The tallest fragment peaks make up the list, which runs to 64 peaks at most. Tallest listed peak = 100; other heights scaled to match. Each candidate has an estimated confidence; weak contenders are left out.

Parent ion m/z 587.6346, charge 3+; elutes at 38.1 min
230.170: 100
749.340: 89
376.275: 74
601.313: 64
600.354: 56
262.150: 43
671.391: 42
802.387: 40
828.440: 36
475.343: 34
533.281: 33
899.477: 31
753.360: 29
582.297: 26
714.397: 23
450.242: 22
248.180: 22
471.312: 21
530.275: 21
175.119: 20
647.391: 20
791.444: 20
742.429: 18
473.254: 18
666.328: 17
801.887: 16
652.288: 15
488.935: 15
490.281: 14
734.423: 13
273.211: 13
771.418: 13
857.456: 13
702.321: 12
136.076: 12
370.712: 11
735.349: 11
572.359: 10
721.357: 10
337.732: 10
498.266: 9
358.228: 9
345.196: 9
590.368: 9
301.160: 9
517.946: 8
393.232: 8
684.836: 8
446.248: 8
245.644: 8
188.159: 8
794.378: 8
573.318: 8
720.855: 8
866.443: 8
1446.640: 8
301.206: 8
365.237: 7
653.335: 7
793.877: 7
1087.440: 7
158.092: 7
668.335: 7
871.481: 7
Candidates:
#1 [+229.1629]-DQQLNALPSSTDSR (confidence 0.99)
Modifications: a TMT 6/10/11-plex tag on the N-terminus
Calculated mass: 1759.8903 Da
Error: -4.8 ppm
Species: Drosophila melanogaster
Measured neutral mass: 1759.882 Da
Peak identities: 175.119 -> y1, 262.150 -> y2, 652.288 -> y6, 749.340 -> y7, 345.196 -> b1, 473.254 -> b2, 601.313 -> b3, 714.397 -> b4, 828.440 -> b5, 899.477 -> b6, 158.092 -> y1-NH3, 573.318 -> a3, 871.481 -> a6, 230.170 -> tag ion

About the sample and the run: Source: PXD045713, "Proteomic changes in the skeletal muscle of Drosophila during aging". The sample was prepared from Drosophila melanogaster. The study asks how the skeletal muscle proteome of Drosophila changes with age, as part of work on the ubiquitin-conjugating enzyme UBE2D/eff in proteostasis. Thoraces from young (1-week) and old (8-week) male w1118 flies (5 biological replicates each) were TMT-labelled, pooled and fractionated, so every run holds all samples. Sample conditions: run type: fraction series; strain: w1118; material: thorax (skeletal muscle), male; mixed conditions: age 1 week and 8 weeks; fraction: 3. The digest was prepared with trypsin. Instrument and fragmentation method: Orbitrap Fusion, HCD.